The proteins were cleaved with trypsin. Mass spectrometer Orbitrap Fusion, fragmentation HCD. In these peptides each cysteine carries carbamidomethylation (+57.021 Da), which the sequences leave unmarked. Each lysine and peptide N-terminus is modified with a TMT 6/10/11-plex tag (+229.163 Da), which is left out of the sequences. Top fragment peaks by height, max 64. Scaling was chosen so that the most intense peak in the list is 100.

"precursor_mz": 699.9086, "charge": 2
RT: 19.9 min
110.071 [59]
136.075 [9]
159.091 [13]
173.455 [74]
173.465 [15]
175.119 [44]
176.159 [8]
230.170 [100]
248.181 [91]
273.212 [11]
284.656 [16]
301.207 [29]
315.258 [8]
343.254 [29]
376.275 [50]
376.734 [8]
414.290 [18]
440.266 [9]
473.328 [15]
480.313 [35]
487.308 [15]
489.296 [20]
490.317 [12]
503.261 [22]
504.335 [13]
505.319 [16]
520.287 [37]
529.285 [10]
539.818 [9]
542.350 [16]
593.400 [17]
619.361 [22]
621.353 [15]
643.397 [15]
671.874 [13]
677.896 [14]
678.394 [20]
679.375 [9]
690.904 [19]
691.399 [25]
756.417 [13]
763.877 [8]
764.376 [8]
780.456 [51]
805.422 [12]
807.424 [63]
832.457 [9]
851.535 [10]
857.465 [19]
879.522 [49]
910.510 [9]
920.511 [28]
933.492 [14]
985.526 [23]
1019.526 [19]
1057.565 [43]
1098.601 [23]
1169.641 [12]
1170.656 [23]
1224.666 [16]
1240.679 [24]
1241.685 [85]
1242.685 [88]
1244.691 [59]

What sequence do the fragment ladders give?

The precursor ion (m/z 699.9086, charge 2+) has a neutral mass of 1397.803 Da.

The y ladder begins at 19.018 (water plus a proton) and is read from the C-terminus:
y1 175.119: +156.101 = R
y? 520.287: +345.168 = an unresolved gap
y? 619.361: +99.074 = V
y? 756.417: +137.056 = H
y? 857.465: +101.048 = T
y? 985.526: +128.061 = Q
y? 1098.601: +113.075 = L/I
MH+ minus the last y ion: 300.21 = A with the terminal +229.16

For the b series, read from the N-terminus and start from a proton (1.007):
b1 301.207: +300.200 = A with the terminal +229.16
b2 414.290: +113.083 = L/I
b3 542.350: +128.060 = Q
b4 643.397: +101.047 = T
b5 780.456: +137.059 = H
b6 879.522: +99.066 = V

Putting the steps together: ALQTHV[gap 345.168]R. This is not a full sequence. Any L could be I.

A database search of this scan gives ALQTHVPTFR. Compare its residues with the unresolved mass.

PTF weighs 345.169, for the gap of 345.168.
The peptide's calculated mass is 1397.798 Da.

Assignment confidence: 99%
Assignments:
230.170  whole tag
110.071  H immonium
780.456  b5
879.522  b6
175.119  y1
520.287  y4
301.207  b1
691.399  precursor-NH3²⁺
1098.601  y9
985.526  y8
619.361  y5
503.261  y4-NH3
857.465  y7
690.904  precursor-H2O²⁺
414.290  b2
542.350  b3
643.397  b4
756.417  y6
273.212  a1
851.535  a6
440.266  b6²⁺